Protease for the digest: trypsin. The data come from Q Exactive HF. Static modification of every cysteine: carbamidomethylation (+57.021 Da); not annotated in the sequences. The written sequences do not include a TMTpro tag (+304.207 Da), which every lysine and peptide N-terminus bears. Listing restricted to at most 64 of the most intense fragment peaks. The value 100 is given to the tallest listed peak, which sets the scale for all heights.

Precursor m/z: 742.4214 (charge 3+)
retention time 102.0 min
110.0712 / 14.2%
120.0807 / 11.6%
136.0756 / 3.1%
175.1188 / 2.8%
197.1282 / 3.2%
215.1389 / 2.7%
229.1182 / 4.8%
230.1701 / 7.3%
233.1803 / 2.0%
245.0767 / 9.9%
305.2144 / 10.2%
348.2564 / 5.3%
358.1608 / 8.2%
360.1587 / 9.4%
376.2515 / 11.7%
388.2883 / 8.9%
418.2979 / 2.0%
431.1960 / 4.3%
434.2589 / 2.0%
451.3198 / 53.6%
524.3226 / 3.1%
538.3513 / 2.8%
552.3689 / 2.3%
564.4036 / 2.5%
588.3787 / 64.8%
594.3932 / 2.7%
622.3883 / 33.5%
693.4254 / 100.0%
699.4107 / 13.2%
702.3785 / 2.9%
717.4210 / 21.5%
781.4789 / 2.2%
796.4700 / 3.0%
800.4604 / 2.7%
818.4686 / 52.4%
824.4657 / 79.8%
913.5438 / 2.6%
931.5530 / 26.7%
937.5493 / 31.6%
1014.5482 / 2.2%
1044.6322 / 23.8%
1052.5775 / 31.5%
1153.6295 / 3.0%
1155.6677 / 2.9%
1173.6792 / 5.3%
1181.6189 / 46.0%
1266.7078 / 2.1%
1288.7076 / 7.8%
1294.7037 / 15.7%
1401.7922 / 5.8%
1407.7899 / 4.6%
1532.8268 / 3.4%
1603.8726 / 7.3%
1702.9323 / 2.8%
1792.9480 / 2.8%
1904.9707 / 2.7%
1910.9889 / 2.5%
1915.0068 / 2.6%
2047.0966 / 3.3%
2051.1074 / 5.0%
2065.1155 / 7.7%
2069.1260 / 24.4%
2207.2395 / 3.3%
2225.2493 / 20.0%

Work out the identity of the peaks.
H immonium 110.07; F immonium 120.08; int LT-H2O 197.13; int LT 215.14; int LD 229.12; int DE 245.08; whole tag 305.21; a1 348.26; int LDE 358.16; int MLD 360.16; b1 376.25; int AMLD 431.20; y1 451.32; y2 588.38; a3 594.39; b3 622.39; b4 693.43; y3-H2O 699.41; y3 717.42; a5 796.47; y4-H2O 800.46; y4 818.47; b5 824.47; y5-H2O 913.54; y5 931.55; b6 937.55; y6 1044.63; b7 1052.58; a8 1153.63; y7-H2O 1155.67; y7 1173.68; b8 1181.62; a9 1266.71; y8 1288.71; b9 1294.70; y9 1401.79; b10 1407.79; y10 1532.83; y11 1603.87; y12 1702.93; p 2225.25

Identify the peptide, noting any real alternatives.
1. AFVAMLDELLTEHK (confidence 99%)

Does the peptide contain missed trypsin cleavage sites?
Count: 0.

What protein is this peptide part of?
Cytochrome P450 2D4 (Cyp2d4, Q64680), residues 249 to 262.

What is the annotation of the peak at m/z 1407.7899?
What appears at m/z 1407.7899 is b10, namely the first 10 residues (AFVAMLDELL), charge 1+.

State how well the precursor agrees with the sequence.
The deviation from the calculated m/z of 742.4214 is 0.0 ppm.